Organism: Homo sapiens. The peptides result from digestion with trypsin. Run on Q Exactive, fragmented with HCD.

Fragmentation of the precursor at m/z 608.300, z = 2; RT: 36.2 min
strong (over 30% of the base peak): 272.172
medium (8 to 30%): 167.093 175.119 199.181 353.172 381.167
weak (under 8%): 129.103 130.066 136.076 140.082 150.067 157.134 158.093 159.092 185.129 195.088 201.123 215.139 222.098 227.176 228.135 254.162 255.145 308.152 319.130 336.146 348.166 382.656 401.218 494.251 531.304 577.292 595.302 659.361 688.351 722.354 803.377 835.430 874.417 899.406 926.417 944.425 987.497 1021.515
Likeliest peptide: [+57.0215]-HWITFSDPR, moderate, 65%; or H[+57.0215]WITFSDPR, very weak, 25%
Localization is not certain.
Protein's organism: Homo sapiens
Observed mass: 1214.585 Da
Peaks accounted for under the best match:
  158.093 y1-17
  159.092 imm(W)
  167.093 a1
  175.119 y1
  195.088 b1
  215.139 internal IT
  254.162 y2-18
  255.145 y2-17
  272.172 y2
  353.172 a2
  381.167 b2
  401.218 internal WIT
  494.251 b3
  577.292 b4-18
  595.302 b4
  722.354 y6
  835.430 y7
  926.417 b7-18
  944.425 b7
  1021.515 y8